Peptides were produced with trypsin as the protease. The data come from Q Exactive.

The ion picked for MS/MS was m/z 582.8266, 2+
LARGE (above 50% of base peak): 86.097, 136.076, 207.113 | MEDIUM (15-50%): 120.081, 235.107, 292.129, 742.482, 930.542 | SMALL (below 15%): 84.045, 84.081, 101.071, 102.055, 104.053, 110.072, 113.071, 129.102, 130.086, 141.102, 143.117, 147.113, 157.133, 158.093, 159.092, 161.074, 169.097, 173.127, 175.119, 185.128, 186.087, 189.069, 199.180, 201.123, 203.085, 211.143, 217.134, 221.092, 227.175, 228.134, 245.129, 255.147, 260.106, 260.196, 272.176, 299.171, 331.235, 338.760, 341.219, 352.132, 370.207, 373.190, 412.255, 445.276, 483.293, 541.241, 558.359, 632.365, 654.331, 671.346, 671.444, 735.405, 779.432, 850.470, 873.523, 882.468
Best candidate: AYGMALINAIK
Assignment confidence: 0.99
Mods: none; Molecular formula: C53H89N13O14S; Bonds covered: 9 of 10; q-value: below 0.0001
Fragment matches: 84.081 imm(K-NH3) | 86.097 imm(L/I) | 104.053 imm(M) | 129.102 y1-H2O | 130.086 y1-NH3 | 136.076 imm(Y) | 147.113 y1 | 157.133 internal-AL-CO | 158.093 internal-NA-CO | 161.074 internal-GM-CO | 185.128 internal-AL | 186.087 internal-NA | 189.069 internal-GM | 199.180 internal-LI-CO | 203.085 internal-MA | 207.113 a2 | 221.092 internal-YG | 227.175 internal-LI | 228.134 internal-IN | 235.107 b2 | 260.106 internal-GMA | 260.196 y2 | 292.129 b3 | 299.171 internal-INA | 331.235 y3 | 341.219 internal-LIN | 352.132 internal-YGM | 373.190 internal-GMAL | 412.255 internal-ALIN | 445.276 y4 | 558.359 y5 | 671.444 y6 | 742.482 y7 | 873.523 y8 | 930.542 y9